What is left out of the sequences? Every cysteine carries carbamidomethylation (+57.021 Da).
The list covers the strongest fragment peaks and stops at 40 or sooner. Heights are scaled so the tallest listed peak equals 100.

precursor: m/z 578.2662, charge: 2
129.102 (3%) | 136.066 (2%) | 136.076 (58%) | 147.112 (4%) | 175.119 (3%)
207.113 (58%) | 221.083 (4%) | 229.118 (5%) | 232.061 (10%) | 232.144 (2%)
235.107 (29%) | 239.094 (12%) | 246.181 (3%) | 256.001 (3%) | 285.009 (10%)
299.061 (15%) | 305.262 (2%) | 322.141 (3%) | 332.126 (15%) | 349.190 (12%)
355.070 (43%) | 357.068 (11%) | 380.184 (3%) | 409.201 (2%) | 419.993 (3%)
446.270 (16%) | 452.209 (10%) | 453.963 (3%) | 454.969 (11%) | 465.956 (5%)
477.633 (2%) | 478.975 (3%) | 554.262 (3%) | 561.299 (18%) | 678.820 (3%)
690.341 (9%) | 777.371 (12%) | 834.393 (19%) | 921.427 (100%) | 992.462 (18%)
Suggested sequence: YASGSEDGTLR (0.99)
Modified residues: none; Molecular formula: C47H74N14O20; Error: -2.2 ppm; Intensity explained: 65%; Backbone bonds with an ion: 8 of 10; Precursor neutral mass: 1154.518 Da
Fragment matches:
175.119: y1
446.270: y4
561.299: y5
690.341: y6
777.371: y7
834.393: y8
921.427: y9
992.462: y10
235.107: b2
322.141: b3
380.184: y7-18^2
452.209: y9-18^2
207.113: a2
136.076: Y immonium

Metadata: Sample from Homo sapiens. Fragmentation = HCD.